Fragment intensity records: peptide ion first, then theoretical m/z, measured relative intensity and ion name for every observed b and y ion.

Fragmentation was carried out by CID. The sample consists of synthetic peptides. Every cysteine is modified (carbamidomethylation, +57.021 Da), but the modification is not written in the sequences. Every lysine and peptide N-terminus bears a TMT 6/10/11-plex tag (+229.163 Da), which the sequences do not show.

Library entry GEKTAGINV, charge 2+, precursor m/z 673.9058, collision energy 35
Mz 416.234 Int 4 b2
Mz 437.774 Int 4 b4²⁺
Mz 473.272 Int 10 y5
Mz 501.803 Int 26 b6²⁺
Mz 558.345 Int 32 b7²⁺
Mz 615.366 Int 100 b8²⁺
Mz 773.492 Int 2 b3
Mz 874.540 Int 2 b4
Mz 931.577 Int 5 y7
Mz 945.577 Int 2 b5
Mz 1002.598 Int 3 b6
Mz 1115.682 Int 3 b7

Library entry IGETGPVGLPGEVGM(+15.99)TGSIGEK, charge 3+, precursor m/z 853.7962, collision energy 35
Mz 343.254 Int 6 b1
Mz 376.276 Int 23 y1
Mz 400.276 Int 1 b2
Mz 460.766 Int 2 y7²⁺
Mz 505.318 Int 14 y2
Mz 529.318 Int 5 b3
Mz 534.284 Int 2 y8²⁺
Mz 562.340 Int 92 y3
Mz 612.329 Int 6 y10²⁺
Mz 630.366 Int 4 b4
Mz 675.424 Int 13 y4
Mz 676.850 Int 7 y11²⁺
Mz 687.387 Int 5 b5
Mz 705.361 Int 1 y12²⁺
Mz 753.887 Int 61 y13²⁺
Mz 762.456 Int 11 y5
Mz 784.440 Int 3 b6
Mz 810.429 Int 10 y14²⁺
Mz 819.477 Int 21 y6
Mz 838.940 Int 9 y15²⁺
Mz 883.509 Int 28 b7
Mz 888.474 Int 2 y16²⁺
Mz 920.525 Int 9 y7
Mz 937.001 Int 2 y17²⁺
Mz 940.530 Int 13 b8
Mz 965.511 Int 3 y18²⁺
Mz 1016.035 Int 2 y19²⁺
Mz 1053.614 Int 100 b9
Mz 1067.560 Int 3 y8
Mz 1080.556 Int 2 y20²⁺
Mz 1109.067 Int 3 y21²⁺
Mz 1124.582 Int 13 y9
Mz 1150.667 Int 1 b10
Mz 1207.688 Int 2 b11
Mz 1223.650 Int 3 y10
Mz 1336.731 Int 9 b12
Mz 1435.799 Int 14 b13
Mz 1492.821 Int 2 b14
Mz 1506.767 Int 4 y13
Mz 1639.856 Int 1 b15

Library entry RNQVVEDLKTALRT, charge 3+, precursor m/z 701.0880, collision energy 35
Mz 230.648 Int 7 y4²⁺
Mz 314.690 Int 2 b3²⁺
Mz 364.224 Int 3 b4²⁺
Mz 386.271 Int 5 b1
Mz 389.251 Int 1 y3
Mz 413.758 Int 3 b5²⁺
Mz 459.800 Int 2 y6²⁺
Mz 460.288 Int 2 y4
Mz 478.280 Int 5 b6²⁺
Mz 500.314 Int 4 b2
Mz 516.342 Int 100 y7²⁺
Mz 535.793 Int 15 b7²⁺
Mz 561.336 Int 5 y5
Mz 573.856 Int 15 y8²⁺
Mz 592.335 Int 7 b8²⁺
Mz 628.373 Int 12 b3
Mz 638.377 Int 5 y9²⁺
Mz 727.441 Int 2 b4
Mz 737.446 Int 3 y11²⁺
Mz 770.964 Int 7 b9²⁺
Mz 801.475 Int 4 y12²⁺
Mz 821.488 Int 7 b10²⁺
Mz 826.510 Int 5 b5
Mz 857.007 Int 12 b11²⁺
Mz 858.496 Int 16 y13²⁺
Mz 913.549 Int 17 b12²⁺
Mz 918.593 Int 3 y6
Mz 955.552 Int 16 b6
Mz 991.599 Int 2 b13²⁺
Mz 1031.677 Int 4 y7
Mz 1070.579 Int 42 b7
Mz 1146.704 Int 1 y8
Mz 1183.663 Int 1 b8